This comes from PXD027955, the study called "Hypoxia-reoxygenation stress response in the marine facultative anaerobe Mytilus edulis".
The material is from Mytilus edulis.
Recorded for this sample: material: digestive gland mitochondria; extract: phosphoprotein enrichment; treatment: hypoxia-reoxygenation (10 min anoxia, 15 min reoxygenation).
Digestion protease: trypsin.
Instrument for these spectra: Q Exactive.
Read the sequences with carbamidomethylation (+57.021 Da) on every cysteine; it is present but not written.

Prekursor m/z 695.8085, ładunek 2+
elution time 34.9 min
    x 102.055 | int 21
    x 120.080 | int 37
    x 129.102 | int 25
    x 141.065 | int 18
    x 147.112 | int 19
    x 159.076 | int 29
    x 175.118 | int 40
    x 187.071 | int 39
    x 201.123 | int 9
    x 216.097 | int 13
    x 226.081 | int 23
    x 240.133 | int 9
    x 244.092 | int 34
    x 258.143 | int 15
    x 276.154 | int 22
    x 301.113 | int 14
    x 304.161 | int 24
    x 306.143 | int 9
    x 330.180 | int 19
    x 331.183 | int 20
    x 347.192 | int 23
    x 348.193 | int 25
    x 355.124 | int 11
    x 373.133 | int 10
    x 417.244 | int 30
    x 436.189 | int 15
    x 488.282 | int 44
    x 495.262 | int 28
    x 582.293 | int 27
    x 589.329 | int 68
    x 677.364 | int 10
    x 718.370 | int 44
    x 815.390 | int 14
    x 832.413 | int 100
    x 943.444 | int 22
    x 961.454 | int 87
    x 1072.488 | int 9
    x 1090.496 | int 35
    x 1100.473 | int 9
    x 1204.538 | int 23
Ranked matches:
* GENEENETALER, 0.99
Mods: none
Theoretical neutral mass: 1389.6008 Da
Mass error: +1.2 ppm
Intensity explained: 68%
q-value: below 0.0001
Measured neutral mass: 1389.602 Da
Order not shown by the fragments: G1-E2
Peaks accounted for:
Imm-E: 102.06
a2: 159.08
y1: 175.12
b2: 187.07
int. EN-CO: 216.10
int. EN-H2O: 226.08
int. EN: 244.09
b3: 301.11
y2: 304.16
int. ENE-H2O: 355.12
int. ENE: 373.13
y3: 417.24
y4: 488.28
y5: 589.33
y6: 718.37
y7-NH3: 815.39
y7: 832.41
y8-H2O: 943.44
y8: 961.45
y9-H2O: 1072.49
y9: 1090.50
y10: 1204.54